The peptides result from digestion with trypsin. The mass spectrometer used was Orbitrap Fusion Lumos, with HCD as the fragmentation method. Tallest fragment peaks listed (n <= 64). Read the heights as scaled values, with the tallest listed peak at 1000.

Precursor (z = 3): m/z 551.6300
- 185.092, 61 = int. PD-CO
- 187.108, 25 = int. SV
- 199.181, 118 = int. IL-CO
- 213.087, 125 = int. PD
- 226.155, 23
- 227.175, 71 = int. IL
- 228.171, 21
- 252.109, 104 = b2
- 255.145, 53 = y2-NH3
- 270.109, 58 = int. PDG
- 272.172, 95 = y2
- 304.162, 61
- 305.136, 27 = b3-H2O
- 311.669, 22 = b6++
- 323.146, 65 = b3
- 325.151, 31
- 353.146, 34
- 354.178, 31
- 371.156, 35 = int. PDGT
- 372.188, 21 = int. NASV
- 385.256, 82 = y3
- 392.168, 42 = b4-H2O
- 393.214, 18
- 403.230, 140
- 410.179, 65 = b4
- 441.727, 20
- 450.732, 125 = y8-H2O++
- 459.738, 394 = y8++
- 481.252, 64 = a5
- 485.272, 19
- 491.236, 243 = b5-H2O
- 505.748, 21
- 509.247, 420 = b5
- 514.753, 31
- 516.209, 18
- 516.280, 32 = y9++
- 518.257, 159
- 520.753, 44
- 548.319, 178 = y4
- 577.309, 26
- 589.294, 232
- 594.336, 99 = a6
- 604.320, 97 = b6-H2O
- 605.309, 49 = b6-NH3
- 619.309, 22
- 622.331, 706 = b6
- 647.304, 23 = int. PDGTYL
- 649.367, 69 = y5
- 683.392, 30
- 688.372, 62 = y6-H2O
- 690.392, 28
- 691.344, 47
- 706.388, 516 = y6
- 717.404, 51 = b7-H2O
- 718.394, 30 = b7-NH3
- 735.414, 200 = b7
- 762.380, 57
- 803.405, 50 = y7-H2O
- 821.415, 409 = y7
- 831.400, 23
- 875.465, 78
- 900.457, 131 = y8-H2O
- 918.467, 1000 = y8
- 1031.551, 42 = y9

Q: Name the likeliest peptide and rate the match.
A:
1. HNASVILPDGTYLPR (0.99)

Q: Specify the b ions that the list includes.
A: b2, b3, b4, b5, b6 and b7.

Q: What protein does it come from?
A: MICOS complex subunit MIC12 (CTHT_0051960, G0SDJ0, Chaetomium thermophilum), residues 59 to 73.

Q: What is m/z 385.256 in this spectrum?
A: Ion: y3. m/z: 385.256. Corresponds to the last 3 residues (LPR), charge 1+.

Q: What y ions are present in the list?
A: y2, y3, y4, y5, y6, y7, y8 and y9.